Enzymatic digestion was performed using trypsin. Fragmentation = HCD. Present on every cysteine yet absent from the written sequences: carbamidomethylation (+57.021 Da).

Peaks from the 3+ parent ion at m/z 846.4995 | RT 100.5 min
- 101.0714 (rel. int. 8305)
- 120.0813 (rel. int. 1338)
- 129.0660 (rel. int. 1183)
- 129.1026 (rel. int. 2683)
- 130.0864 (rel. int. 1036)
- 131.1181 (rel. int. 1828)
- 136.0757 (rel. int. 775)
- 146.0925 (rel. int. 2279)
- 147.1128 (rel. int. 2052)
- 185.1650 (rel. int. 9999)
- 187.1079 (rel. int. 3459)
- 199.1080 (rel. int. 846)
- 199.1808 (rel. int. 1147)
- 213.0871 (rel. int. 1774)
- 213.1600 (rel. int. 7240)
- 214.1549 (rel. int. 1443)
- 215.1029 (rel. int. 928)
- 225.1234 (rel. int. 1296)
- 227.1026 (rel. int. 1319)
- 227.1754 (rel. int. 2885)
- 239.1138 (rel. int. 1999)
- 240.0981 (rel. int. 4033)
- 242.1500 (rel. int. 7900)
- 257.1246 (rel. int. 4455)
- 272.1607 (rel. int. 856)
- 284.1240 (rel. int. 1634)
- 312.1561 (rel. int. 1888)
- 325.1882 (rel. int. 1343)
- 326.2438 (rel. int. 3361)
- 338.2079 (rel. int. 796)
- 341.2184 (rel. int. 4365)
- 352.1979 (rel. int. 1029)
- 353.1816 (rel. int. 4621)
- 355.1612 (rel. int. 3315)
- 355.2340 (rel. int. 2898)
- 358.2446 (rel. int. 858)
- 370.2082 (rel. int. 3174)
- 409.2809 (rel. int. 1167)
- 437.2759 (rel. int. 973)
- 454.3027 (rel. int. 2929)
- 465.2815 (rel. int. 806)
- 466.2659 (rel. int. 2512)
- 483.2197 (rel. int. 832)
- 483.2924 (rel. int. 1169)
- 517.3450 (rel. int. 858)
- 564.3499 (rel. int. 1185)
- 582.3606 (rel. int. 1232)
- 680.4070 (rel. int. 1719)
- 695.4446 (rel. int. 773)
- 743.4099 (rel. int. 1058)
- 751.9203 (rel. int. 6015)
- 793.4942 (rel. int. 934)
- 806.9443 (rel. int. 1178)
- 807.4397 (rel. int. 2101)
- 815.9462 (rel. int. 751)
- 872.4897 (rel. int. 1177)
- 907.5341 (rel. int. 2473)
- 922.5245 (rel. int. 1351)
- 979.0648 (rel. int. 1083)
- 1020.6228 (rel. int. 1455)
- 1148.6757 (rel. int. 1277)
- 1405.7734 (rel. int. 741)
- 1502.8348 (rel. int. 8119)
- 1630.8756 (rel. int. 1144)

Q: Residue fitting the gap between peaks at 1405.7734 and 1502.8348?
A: For a gap of 97.0614, the match is proline (P), with residue mass 97.0528.

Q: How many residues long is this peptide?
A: The peptide has 21 residues.

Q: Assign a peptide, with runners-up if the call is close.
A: VLQQLLVLQPEQQLNIYRTLK
Conf.: 95%

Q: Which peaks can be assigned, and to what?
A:
| m/z | ion |
|---|---|
| 101.0714 | Q immonium |
| 129.1026 | y1-H2O |
| 130.0864 | y1-NH3 |
| 136.0757 | Y immonium |
| 147.1128 | y1 |
| 185.1650 | a2 |
| 213.1600 | b2 |
| 326.2438 | internal-LLV |
| 341.2184 | b3 |
| 355.1612 | internal-QPE |
| 355.2340 | internal-QLL |
| 370.2082 | internal-LQQ |
| 454.3027 | internal-QLLV |
| 483.2197 | internal-QPEQ |
| 483.2924 | internal-LQQL |
| 517.3450 | y4 |
| 564.3499 | b5-H2O |
| 582.3606 | b5 |
| 680.4070 | y5 |
| 695.4446 | b6 |
| 743.4099 | y12-NH3++ |
| 751.9203 | y12++ |
| 793.4942 | y6 |
| 806.9443 | y13-H2O++ |
| 807.4397 | y13-NH3++ |
| 815.9462 | y13++ |
| 872.4897 | y14++ |
| 907.5341 | y7 |
| 1020.6228 | y8 |
| 1148.6757 | y9 |
| 1405.7734 | y11 |
| 1502.8348 | y12 |
| 1630.8756 | y13 |